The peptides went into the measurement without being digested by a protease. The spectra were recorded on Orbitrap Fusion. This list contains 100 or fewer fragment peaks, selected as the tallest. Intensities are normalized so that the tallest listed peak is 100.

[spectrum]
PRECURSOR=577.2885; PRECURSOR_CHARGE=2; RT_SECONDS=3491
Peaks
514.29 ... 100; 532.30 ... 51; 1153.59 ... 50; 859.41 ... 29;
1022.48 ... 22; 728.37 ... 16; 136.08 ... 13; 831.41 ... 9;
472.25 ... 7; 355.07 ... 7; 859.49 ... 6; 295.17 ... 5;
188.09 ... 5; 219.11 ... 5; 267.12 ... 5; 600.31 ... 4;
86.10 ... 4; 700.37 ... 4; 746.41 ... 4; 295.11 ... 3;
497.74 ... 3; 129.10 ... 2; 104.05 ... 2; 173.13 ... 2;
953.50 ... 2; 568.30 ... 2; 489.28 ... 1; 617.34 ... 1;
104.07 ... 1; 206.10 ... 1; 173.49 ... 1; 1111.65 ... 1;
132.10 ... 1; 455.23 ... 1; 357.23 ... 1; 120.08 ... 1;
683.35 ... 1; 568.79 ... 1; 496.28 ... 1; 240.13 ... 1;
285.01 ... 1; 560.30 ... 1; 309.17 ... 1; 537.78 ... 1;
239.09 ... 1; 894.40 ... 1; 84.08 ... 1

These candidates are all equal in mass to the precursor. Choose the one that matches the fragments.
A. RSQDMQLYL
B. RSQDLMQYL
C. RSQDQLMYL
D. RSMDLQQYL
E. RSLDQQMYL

E, namely RSLDQQMYL. In terms of matched b and y ions, the counts are 4 for A, 5 for B, 5 for C, 4 for D and 8 for E.

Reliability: confident
Matched peaks:
| m/z | ion |
|---|---|
| 859.41 | b7 |
| 1022.48 | b8 |
| 728.37 | b6 |
| 136.08 | Y immonium |
| 831.41 | a7 |
| 472.25 | b4 |
| 295.17 | y2 |
| 600.31 | b5 |
| 86.10 | L/I immonium |
| 700.37 | a6 |
| 104.05 | M immonium |
| 132.10 | y1 |
| 455.23 | b4-NH3 |
| 357.23 | b3 |